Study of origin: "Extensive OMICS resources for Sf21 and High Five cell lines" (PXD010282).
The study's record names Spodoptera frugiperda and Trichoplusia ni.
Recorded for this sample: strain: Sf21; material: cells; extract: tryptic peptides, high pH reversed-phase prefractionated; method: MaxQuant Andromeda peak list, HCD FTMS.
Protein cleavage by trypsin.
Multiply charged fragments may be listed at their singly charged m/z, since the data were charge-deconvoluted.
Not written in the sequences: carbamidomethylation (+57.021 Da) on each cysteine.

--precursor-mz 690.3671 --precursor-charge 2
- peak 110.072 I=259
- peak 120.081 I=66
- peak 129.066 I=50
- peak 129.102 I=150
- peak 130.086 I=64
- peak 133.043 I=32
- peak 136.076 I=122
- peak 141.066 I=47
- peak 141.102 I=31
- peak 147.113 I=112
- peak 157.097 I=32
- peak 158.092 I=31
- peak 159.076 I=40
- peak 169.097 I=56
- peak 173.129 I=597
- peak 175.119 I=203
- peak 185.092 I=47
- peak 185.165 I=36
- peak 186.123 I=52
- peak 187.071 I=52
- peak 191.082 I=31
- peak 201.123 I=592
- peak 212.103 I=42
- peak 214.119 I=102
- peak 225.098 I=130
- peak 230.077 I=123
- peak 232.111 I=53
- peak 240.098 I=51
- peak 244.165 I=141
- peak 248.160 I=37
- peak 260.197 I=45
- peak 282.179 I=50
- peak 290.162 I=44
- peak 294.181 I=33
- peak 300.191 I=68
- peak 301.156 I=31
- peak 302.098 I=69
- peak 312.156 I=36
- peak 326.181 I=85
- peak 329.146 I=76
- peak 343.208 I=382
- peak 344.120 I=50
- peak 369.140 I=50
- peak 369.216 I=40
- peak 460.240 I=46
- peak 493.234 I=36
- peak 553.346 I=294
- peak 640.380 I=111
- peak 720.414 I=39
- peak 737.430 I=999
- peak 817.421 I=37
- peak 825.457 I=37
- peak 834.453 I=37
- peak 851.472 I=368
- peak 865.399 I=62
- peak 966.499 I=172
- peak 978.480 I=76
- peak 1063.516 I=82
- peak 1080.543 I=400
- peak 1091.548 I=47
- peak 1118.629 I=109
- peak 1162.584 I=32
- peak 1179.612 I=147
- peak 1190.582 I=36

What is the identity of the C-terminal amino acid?
Arginine, R.

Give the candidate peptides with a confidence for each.
  SLVNDNPSPLPAR: almost certain

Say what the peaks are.
141.102 int PA-CO; 157.097 int PS-CO; 158.092 y1-NH3; 169.097 int PA; 173.129 a2; 175.119 y1; 185.092 int PS; 186.123 int VN-CO; 201.123 b2; 212.103 int NP; 214.119 int VN; 230.077 int ND; 282.179 b3-H2O; 300.191 b3; 326.181 y3-NH3; 329.146 int VND; 343.208 y3; 344.120 int NDN; 369.216 y7++; 553.346 y5; 640.380 y6; 737.430 y7; 834.453 y8-NH3; 851.472 y8; 966.499 y9; 1063.516 y10-NH3; 1080.543 y10; 1162.584 y11-NH3; 1179.612 y11

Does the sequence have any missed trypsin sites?
No.

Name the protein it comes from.
Protein wings apart-like (LOC118269542, A0A9R0D555, Spodoptera frugiperda), residues 657 to 669 (shared; other genes: 2).

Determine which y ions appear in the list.
y1, y3, y5, y6, y7, y8, y9, y10 and y11.

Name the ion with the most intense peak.
m/z 737.430 is assigned as y7, that is, the last 7 residues (PSPLPAR), charge 1+.